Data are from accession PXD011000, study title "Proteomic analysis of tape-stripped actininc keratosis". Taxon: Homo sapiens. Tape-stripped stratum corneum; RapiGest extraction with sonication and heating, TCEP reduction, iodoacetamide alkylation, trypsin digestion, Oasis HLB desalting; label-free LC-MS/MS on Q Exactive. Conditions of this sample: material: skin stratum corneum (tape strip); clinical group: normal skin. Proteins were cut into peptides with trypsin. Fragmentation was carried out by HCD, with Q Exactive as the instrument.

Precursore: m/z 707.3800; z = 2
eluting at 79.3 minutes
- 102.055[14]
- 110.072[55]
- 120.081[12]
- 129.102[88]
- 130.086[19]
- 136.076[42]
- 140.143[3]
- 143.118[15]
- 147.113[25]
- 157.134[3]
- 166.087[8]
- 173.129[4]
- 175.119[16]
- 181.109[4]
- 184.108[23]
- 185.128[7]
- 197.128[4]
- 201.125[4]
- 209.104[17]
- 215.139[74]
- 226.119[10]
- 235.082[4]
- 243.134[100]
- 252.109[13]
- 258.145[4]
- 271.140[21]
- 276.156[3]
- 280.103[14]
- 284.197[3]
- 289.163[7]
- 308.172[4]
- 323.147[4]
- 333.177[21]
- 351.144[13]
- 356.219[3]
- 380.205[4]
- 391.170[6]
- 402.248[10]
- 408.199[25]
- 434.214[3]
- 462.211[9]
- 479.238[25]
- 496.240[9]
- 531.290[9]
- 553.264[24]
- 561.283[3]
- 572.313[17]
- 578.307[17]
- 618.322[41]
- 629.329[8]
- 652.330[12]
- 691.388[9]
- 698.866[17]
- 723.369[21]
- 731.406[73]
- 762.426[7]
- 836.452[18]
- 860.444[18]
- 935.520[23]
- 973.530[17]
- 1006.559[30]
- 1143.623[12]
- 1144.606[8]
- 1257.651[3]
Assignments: 129.102 (a1), 110.072 (immonium H), 136.076 (immonium Y), 1006.559 (y10), 147.113 (y1), 479.238 (b4), 408.199 (b3), 553.264 (y5), 935.520 (y9), 723.369 (y7), 333.177 (y3), 271.140 (b2), 130.086 (y1-NH3), 836.452 (y8), 572.313 (y11++), 578.307 (b5), 698.866 (p-NH3++), 209.104 (internal HA), 102.055 (immonium E), 252.109 (internal NH), 1143.623 (y11), 652.330 (y6), 462.211 (b4-NH3), 691.388 (b6), 496.240 (y4), 629.329 (y12++), 762.426 (b7), 185.128 (internal LA), 391.170 (b3-NH3), 258.145 (y2-H2O), 323.147 (internal NHA), 308.172 (internal HAV), 380.205 (a3), 181.109 (internal HA-CO), 276.156 (y2), 284.197 (internal AVL), 1257.651 (y12), 561.283 (b5-NH3), 157.134 (internal LA-CO)
Peptide: (+57.02)-VNHAVLAVGYGEK 0.80
Precursor neutral mass: 1412.745 Da